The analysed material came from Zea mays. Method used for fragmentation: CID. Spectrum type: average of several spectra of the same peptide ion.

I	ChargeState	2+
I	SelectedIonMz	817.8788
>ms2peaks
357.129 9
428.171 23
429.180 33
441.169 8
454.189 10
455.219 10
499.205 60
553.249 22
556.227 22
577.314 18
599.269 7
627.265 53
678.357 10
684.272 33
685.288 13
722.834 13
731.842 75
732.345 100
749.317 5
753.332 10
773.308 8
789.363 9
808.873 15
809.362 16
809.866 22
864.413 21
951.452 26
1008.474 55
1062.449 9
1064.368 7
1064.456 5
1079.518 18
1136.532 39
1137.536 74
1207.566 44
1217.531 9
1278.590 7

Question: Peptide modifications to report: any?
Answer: None.

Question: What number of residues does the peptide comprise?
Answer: 18 residues long.

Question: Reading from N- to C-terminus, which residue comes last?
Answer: That is lysine (K).

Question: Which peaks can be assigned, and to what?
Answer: 732.345 y(16)++ isotope | 731.842 y(16)++ | 499.205 b(6) | 1008.474 y(10) | 627.265 b(8) | 1207.566 y(13) | 1136.532 y(12) | 684.272 b(9) | 951.452 y(9) | 428.171 b(5) | 809.866 parent-NH3++ isotope | 556.227 b(7) | 864.413 y(8) | 577.314 y(5) | 1079.518 y(11) | 809.362 parent-NH3++ | 808.873 parent-H2O++ | 722.834 y(16)-H2O++ | 455.219 int. PSAAGA | 678.357 y(6) | 789.363 y(17)++ | 357.129 b(4) | 599.269 a(8) | 1278.590 y(14)

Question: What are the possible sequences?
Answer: GDPSAAGAGSGETTETVK
Estimated probability: 99%

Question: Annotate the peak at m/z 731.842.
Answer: Ion y(16)++ is the peak at m/z 731.842: the last 16 residues (PSAAGAGSGETTETVK), charge 2+.